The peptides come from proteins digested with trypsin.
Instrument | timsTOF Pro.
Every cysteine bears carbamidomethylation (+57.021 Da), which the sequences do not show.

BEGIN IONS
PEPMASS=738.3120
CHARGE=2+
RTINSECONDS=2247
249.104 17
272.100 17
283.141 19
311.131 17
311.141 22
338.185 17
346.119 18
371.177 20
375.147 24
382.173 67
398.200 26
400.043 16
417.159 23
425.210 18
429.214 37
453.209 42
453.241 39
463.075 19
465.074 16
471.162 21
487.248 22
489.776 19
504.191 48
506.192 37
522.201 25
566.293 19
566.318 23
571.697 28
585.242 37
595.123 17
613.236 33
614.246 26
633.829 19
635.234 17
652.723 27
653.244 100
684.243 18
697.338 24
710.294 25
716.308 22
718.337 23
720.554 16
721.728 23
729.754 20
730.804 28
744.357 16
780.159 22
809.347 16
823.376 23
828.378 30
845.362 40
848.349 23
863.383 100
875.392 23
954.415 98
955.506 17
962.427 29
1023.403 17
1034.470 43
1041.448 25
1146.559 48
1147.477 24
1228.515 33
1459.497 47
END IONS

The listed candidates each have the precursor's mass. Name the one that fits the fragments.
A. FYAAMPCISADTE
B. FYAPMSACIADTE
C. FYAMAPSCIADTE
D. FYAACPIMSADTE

Option D, FYAACPIMSADTE. Series b and y, matched ions: 8 for A, 4 for B, 4 for C and 13 for D.

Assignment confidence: 99%
Labelled peaks:
249.104: y2
283.141: a2
311.141: b2
346.119: y3-18
375.147: int SADT
382.173: b3
417.159: y4-18
429.214: int PIMS
453.209: b4
504.191: y5-18
522.201: y5
585.242: a5
613.236: b5
635.234: y6-18
653.244: y6
710.294: b6
823.376: b7
845.362: y8-18
863.383: y8
954.415: b8
1023.403: y9
1041.448: b9
1147.477: y11-18